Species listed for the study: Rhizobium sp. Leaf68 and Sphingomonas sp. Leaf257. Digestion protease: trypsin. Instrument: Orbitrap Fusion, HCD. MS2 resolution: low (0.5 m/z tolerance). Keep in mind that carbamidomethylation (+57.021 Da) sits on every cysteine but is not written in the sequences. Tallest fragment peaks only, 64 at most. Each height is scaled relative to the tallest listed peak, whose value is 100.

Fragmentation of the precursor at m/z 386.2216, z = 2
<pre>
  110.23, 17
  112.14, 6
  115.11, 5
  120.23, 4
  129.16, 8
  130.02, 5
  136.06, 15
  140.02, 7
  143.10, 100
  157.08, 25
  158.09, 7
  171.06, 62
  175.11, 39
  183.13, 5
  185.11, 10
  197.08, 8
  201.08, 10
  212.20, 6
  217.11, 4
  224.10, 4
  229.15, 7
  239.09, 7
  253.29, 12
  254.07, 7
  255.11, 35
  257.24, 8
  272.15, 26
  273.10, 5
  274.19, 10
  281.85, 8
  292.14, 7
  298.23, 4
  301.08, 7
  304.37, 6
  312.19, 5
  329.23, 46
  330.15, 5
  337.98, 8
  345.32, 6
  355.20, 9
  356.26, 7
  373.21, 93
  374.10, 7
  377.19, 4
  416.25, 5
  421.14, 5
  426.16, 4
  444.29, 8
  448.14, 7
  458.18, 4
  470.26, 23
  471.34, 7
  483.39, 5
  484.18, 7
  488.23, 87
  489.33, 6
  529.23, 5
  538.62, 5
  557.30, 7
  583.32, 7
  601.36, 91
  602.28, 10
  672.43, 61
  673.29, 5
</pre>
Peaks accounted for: 175.11 [y1 +R], 272.15 [y2 +P], 373.21 [y3 +T], 488.23 [y4 +D], 601.36 [y5 +I], 672.43 [y6 +A], 171.06 [b2 +VA], 157.08 [y1-H2O], 255.11 [y2-NH3], 355.20 [y3-H2O], 470.26 [y4-H2O], 583.32 [y5-H2O], 143.10 [a2], 374.10 [y3 13C], 471.34 [y4-H2O 13C], 489.33 [y4 13C], 602.28 [y5 13C], 673.29 [y6 13C]
Candidate peptides:
1. VAIDTPR, near certain, 99%
Formula: C33H58N10O11 | Theoretical neutral mass: 770.4287 Da | Bond coverage: 6 of 6 | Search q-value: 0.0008 | Precursor neutral mass: 770.429 Da